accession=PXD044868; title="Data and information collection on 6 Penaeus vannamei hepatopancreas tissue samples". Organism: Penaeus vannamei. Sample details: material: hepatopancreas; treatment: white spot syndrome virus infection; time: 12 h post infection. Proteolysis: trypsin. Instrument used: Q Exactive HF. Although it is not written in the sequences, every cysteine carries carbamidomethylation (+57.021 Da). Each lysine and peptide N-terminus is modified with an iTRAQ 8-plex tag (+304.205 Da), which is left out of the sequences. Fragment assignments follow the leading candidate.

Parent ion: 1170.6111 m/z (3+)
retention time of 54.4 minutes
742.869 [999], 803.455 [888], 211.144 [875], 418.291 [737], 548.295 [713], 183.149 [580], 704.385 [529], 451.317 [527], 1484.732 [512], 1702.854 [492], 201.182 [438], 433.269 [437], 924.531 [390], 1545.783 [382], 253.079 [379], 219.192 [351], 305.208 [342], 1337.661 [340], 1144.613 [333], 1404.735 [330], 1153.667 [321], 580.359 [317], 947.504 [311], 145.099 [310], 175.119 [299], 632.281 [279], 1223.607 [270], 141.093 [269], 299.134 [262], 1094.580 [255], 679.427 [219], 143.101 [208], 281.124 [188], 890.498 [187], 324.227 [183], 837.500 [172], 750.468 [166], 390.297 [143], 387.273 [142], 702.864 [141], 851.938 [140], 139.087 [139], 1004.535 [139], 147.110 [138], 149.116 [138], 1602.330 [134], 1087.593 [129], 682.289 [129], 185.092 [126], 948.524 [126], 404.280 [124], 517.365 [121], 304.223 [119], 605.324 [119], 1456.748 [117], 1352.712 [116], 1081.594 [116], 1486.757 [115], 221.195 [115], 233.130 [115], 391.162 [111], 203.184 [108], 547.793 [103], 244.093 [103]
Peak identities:
| m/z | ion |
|---|---|
| 451.317 | y1+ |
| 580.359 | y2+ |
| 679.427 | y3+ |
| 750.468 | y4+ |
| 837.500 | y5+ |
| 924.531 | y6+ |
| 1087.593 | y7+ |
| 1144.613 | y8+ |
| 1404.735 | y10+ |
| 702.864 | y10++ |
| 1702.854 | y13+ |
| 851.938 | y13++ |
| 433.269 | b1+ |
| 548.295 | b2+ |
| 605.324 | b3+ |
| 704.385 | b4+ |
| 803.455 | b5+ |
| 890.498 | b6+ |
| 947.504 | b7+ |
| 1094.580 | b8+ |
| 1223.607 | b9+ |
| 1337.661 | b10+ |
| 1484.732 | b11+ |
| 1004.535 | y16-H2O++ |
| 183.149 | PL-CO internal |
| 185.092 | PS internal |
| 211.144 | PL internal |
| 244.093 | EN internal |
| 281.124 | PSN-H2O internal |
| 299.134 | PSN internal |
| 324.227 | PLI internal |
| 391.162 | FEN internal |
Ranked matches:
1. QN(deam)GVVSGFENFPLIPSNPYGYSSAVEK	0.99
Modifications: deamidation on N2; Molecular formula: C146[13C]14H241N37[15N]2O49; Monoisotopic mass: 3508.7976 Da; Observed mass: 3508.811 Da; Stretches of unproven order: P12-I14, P15-N17, P18-Y19